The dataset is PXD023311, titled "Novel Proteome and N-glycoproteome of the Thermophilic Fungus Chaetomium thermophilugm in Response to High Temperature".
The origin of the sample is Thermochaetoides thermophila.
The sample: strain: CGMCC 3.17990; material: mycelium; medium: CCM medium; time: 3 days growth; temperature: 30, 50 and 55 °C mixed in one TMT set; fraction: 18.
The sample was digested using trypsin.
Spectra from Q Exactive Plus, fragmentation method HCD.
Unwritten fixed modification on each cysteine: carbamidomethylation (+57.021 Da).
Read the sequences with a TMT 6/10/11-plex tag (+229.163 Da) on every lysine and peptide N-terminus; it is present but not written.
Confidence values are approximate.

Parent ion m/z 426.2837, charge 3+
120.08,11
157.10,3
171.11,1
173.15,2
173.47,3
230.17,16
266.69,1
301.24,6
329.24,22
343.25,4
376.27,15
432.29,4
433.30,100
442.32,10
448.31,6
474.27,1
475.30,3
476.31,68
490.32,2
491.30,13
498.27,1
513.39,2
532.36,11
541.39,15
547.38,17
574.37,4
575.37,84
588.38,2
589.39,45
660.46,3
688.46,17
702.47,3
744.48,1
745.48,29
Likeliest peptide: VFVIGVGK (confidence 99%)
PTMs: only the fixed ones | Elemental formula: C56[13C]8H107N11[15N]2O13 | Calculated monoisotopic mass: 1275.8320 Da | Precursor error: -2.2 ppm | Explained intensity: 87% | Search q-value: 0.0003 | Source protein: L-arabinitol 4-dehydrogenase (CTHT_0058340, G0SCT3) | Residues: 297-304 | Species: Chaetomium thermophilum | Residues the ladder does not order: none
Annotation: 376.27: y1, 433.30: y2, 532.36: y3, 266.69: y3++, 589.39: y4, 702.47: y5, 329.24: b1, 476.31: b2, 575.37: b3, 688.46: b4, 745.48: b5, 301.24: a1, 448.31: a2, 547.38: a3, 660.46: a4, 157.10: int GV, 171.11: int IG, 120.08: imm F, 230.17: intact tag